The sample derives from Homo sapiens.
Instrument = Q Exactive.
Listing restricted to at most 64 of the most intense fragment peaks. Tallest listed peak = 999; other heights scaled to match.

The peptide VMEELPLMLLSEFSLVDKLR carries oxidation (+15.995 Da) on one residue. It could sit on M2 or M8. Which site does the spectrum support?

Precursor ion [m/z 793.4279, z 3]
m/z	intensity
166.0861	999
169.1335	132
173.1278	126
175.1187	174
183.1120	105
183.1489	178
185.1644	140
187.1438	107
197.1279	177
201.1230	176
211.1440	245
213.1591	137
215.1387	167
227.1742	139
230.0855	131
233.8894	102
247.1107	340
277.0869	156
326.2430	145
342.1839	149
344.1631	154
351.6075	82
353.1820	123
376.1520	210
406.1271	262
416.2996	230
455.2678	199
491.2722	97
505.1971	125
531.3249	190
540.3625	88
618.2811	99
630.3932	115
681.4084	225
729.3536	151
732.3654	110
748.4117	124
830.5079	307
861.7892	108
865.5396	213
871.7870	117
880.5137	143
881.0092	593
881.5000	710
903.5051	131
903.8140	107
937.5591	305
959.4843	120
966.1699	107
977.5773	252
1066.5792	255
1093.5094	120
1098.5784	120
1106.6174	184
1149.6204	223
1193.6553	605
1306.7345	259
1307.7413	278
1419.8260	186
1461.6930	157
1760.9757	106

Answer: M2 (VM[+15.9949]EELPLMLLSEFSLVDKLR). Compatible with b2 at 247.1107, y15 2+ at 881.0092 and y16 2+ at 937.5591: M2. Not compatible: M8.

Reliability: very strong, 99%
Labelled peaks:
y1	175.12
b2-CH4SO	183.11
b2	247.11
int PLM	342.18
b3	376.15
int M[+15.9949]EE	406.13
y3	416.30
int LPLM	455.27
b4	505.20
y4	531.32
b5	618.28
y5	630.39
y7	830.51
y15 2+	881.01
y15 2+ isotope	881.50
y16 2+	937.56
y8	977.58
y18 2+	1066.58
y9	1106.62
y10	1193.66
y11	1306.73
y11 isotope	1307.74
y12	1419.83
y15	1760.98